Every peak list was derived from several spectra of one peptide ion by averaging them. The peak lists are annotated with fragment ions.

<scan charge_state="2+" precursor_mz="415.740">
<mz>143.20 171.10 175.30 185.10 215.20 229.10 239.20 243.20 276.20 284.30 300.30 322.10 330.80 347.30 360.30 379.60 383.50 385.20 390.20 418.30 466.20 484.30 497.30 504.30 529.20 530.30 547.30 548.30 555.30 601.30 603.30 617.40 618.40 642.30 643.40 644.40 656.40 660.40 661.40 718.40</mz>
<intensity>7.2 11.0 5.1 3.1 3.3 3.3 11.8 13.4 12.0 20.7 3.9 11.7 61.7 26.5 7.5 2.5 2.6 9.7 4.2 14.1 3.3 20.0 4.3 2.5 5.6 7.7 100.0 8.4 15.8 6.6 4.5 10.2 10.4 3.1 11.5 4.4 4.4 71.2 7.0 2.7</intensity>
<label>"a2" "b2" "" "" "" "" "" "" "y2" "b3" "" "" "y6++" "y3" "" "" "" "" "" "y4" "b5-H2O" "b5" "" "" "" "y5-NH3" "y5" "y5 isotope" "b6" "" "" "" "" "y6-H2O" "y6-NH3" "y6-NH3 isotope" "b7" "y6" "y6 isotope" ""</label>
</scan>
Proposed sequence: GLLEAATR
Posterior probability: 99%
Elemental formula: C35H63N11O12; Calculated mass: 829.4658 Da; Cleavages seen: 6 of 7; From protein: KDP operon transcriptional regulatory protein KdpE (kdpE, P21866); Location: 37-44; Residues the ladder does not order: G1-L2

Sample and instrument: The sample was taken from Escherichia coli. The peptide ions were fragmented by CID. MS2 resolution: low (0.5 m/z tolerance).